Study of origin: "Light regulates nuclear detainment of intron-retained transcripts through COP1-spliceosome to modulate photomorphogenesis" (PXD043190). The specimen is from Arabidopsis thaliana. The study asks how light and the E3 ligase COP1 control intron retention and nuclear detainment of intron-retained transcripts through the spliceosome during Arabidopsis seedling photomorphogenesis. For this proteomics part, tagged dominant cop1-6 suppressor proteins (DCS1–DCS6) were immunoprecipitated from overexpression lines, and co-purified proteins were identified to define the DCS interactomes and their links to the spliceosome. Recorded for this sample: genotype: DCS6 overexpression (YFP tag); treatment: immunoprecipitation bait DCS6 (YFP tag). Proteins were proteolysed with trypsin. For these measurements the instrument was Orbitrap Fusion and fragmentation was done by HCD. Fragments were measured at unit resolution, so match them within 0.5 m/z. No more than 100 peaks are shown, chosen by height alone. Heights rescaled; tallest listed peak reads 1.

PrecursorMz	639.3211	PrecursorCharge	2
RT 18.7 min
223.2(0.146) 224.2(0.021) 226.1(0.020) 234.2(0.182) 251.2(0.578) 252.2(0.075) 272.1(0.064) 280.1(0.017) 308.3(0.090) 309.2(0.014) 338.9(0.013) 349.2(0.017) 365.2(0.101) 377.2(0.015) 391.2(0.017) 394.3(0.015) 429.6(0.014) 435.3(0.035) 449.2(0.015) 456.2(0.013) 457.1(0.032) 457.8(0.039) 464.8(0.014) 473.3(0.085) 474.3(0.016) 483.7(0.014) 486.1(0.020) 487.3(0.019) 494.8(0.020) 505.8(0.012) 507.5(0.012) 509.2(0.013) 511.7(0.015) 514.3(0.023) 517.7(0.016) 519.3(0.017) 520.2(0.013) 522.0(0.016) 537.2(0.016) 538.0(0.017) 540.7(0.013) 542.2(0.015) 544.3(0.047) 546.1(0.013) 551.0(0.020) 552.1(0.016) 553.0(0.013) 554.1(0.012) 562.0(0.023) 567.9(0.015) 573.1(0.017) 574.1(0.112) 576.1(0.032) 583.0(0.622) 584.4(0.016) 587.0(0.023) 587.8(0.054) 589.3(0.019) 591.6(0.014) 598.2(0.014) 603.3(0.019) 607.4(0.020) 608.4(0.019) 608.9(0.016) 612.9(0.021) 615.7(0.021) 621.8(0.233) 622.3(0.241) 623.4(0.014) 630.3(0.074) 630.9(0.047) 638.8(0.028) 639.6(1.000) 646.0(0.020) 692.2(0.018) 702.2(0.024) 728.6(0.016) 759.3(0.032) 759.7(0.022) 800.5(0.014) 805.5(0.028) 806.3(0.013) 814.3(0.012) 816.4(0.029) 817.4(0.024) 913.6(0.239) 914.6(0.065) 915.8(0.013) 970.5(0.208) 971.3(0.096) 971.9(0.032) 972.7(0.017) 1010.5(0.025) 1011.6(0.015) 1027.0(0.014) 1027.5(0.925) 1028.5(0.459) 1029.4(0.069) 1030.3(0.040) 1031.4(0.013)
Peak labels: 473.3 [y4]; 544.3 [y5]; 759.3 [y8]; 816.4 [y9]; 913.6 [y10]; 970.5 [y11]; 1027.5 [y12]; 514.3 [y12 2+]; 583.0 [y13 2+]; 251.2 [b2]; 308.3 [b3]; 365.2 [b4]; 805.5 [b10]; 272.1 [y2-NH3]; 1010.5 [y12-NH3]; 574.1 [y13-H2O 2+]; 234.2 [b2-NH3]; 223.2 [a2]; 474.3 [y4 isotope]; 806.3 [b10 isotope]; 914.6 [y10 isotope]; 971.3 [y11 isotope]; 1011.6 [y12-NH3 isotope]; 1028.5 [y12 isotope]
Sequence: LHGGPGGGTAPSNR
Confidence: confident, 99%
Molecular formula: C52H84N20O18
Calculated monoisotopic mass: 1276.6272 Da
Backbone bonds with an ion: 8 of 13
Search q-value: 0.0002
Precursor neutral mass: 1276.628 Da
Termini: one end was not made by the enzyme
Order not shown by the fragments: G7-T9, P11-R14